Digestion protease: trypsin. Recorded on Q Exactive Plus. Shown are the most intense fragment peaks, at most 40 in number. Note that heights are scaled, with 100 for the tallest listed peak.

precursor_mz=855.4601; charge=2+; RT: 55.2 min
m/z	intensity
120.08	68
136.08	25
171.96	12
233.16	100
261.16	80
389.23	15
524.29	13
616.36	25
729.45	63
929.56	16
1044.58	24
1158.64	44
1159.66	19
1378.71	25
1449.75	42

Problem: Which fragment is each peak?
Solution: imm(F) = 120.08, imm(Y) = 136.08, a2+ = 233.16, b2+ = 261.16, y3+ = 389.23, y5+ = 616.36, y6+ = 729.45, y8+ = 929.56, y9+ = 1044.58, y10+ = 1158.64, y12+ = 1378.71, y13+ = 1449.75

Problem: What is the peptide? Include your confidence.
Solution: LFAGYNDSIINLLEK
How sure: very high, 99%
Lower-ranked matches: nothing close

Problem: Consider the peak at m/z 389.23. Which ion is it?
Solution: m/z 389.23: y3+, the last 3 residues (LEK), charge 1+.

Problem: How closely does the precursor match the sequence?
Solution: m/z calculated: 855.4591. Resulting error: +1.2 ppm.

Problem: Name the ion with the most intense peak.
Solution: Assignment for m/z 233.16: a2+, i.e. the first 2 residues (LF), charge 1+, minus CO.

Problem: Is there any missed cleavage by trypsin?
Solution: Missed sites: 0.